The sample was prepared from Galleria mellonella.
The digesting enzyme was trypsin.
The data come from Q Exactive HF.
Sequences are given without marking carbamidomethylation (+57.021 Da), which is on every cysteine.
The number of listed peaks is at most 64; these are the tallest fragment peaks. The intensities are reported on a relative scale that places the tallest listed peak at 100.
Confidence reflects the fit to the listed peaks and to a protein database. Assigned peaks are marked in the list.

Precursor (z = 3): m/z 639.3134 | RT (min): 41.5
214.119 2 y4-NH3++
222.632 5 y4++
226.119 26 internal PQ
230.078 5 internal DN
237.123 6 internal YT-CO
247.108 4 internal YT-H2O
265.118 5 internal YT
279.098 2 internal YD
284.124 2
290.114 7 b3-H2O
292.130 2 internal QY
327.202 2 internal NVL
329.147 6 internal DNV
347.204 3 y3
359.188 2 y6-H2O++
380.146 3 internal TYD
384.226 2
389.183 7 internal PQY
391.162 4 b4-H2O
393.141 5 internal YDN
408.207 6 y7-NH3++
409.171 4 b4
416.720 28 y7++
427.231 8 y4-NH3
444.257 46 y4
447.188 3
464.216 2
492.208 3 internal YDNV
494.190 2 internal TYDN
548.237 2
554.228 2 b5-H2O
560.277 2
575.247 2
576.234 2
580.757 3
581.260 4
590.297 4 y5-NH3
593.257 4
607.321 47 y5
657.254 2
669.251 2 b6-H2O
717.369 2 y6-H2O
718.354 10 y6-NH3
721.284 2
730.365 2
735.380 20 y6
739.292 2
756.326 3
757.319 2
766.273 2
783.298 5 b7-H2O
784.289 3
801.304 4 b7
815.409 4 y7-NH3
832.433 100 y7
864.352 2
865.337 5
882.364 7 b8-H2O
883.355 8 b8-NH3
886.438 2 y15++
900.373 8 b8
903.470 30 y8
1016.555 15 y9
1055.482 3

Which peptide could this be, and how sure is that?
GSYTYDNVLAPQYPTAR
Assignment confidence: very high, 99%

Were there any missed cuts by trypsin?
No missed sites.

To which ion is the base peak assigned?
For m/z 832.433, the assignment is y7: the last 7 residues (PQYPTAR), charge 1+.

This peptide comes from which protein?
Spermine oxidase-like isoform X1 (LOC113512265, A0ABM3MA58), residues 428 to 444; it is shared, with other genes numbering 1.

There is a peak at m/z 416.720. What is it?
The ion y7++ gives the peak at m/z 416.720; it corresponds to the last 7 residues (PQYPTAR), charge 2+.